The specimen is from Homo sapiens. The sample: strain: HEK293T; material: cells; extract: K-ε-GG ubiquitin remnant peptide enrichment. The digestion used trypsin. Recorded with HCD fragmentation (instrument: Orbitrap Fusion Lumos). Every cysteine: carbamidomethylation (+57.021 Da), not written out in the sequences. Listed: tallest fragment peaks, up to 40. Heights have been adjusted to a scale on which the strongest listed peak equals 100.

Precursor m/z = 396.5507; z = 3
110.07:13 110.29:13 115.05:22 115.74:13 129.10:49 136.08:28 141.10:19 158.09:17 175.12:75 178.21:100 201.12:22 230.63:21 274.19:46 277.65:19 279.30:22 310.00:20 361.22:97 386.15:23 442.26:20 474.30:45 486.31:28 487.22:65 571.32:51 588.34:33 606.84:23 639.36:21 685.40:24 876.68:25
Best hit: K[GG]EDINLSVR (99%)
Molecular formula: C49H86N16O18
Precursor mass error: -0.3 ppm
Matched intensity: 47%
Cleavages seen: 6 of 8
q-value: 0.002
Protein's organism: Homo sapiens
Order taken from the database: K1-D3
Annotated peaks: 158.09 [y1-NH3], 175.12 [y1], 201.12 [int LS], 274.19 [y2], 361.22 [y3], 474.30 [y4], 487.22 [b3], 571.32 [y5-NH3], 588.34 [y5]